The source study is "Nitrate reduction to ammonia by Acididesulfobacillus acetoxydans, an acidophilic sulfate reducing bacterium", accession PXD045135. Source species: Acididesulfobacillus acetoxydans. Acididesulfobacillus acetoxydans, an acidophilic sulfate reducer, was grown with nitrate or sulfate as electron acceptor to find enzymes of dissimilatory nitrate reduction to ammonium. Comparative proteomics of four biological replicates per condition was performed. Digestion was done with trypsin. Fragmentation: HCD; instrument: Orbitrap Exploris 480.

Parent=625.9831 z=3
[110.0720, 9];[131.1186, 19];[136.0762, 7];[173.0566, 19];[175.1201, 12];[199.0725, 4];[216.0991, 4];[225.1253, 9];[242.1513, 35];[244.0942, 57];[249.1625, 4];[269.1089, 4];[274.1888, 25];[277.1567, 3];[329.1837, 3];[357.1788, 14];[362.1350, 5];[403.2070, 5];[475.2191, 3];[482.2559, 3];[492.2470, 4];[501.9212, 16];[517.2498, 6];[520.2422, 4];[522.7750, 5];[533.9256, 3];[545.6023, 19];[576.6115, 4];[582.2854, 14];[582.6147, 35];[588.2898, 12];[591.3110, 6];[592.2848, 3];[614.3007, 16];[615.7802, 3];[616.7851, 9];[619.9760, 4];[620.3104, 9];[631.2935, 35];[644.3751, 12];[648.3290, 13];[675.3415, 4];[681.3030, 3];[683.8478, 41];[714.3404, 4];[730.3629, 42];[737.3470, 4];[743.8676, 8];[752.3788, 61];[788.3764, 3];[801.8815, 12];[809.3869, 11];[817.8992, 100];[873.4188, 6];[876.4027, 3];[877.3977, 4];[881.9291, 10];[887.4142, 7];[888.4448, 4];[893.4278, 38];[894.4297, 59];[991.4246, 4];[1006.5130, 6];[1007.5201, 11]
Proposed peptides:
- LQMHANHREDIQEVR (confidence 0.99)
Mods: none | Precursor error: +5.6 ppm | Matched intensity: 51% | Bond coverage: 11 of 14 | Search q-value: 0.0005 | Neutral mass: 1874.927 Da | Stretches of unproven order: E9-D10, I11-E13
Fragment ions:
[110.0720, 9] imm(H);[131.1186, 19] ?;[136.0762, 7] ?;[173.0566, 19] ?;[175.1201, 12] y1;[199.0725, 4] ?;[216.0991, 4] ?;[225.1253, 9] b2-NH3;[242.1513, 35] b2;[244.0942, 57] ?;[249.1625, 4] ?;[269.1089, 4] internal MH;[274.1888, 25] y2;[277.1567, 3] ?;[329.1837, 3] ?;[357.1788, 14] internal DIQ;[362.1350, 5] ?;[403.2070, 5] ?;[475.2191, 3] ?;[482.2559, 3] ?;[492.2470, 4] ?;[501.9212, 16] y12³⁺;[517.2498, 6] ?;[520.2422, 4] ?;[522.7750, 5] y8²⁺;[533.9256, 3] ?;[545.6023, 19] y13³⁺;[576.6115, 4] ?;[582.2854, 14] ?;[582.6147, 35] ?;[588.2898, 12] y14³⁺;[591.3110, 6] y9²⁺;[592.2848, 3] ?;[614.3007, 16] ?;[615.7802, 3] ?;[616.7851, 9] b10²⁺;[619.9760, 4] precursor-H2O³⁺;[620.3104, 9] precursor-NH3³⁺;[631.2935, 35] ?;[644.3751, 12] y5;[648.3290, 13] y10²⁺;[675.3415, 4] y11-NH3²⁺;[681.3030, 3] ?;[683.8478, 41] y11²⁺;[714.3404, 4] ?;[730.3629, 42] ?;[737.3470, 4] ?;[743.8676, 8] y12-NH3²⁺;[752.3788, 61] y12²⁺;[788.3764, 3] ?;[801.8815, 12] b13²⁺;[809.3869, 11] y13-NH3²⁺;[817.8992, 100] y13²⁺;[873.4188, 6] y14-NH3²⁺;[876.4027, 3] ?;[877.3977, 4] ?;[881.9291, 10] y14²⁺;[887.4142, 7] ?;[888.4448, 4] y7;[893.4278, 38] ?;[894.4297, 59] ?;[991.4246, 4] ?;[1006.5130, 6] ?;[1007.5201, 11] ?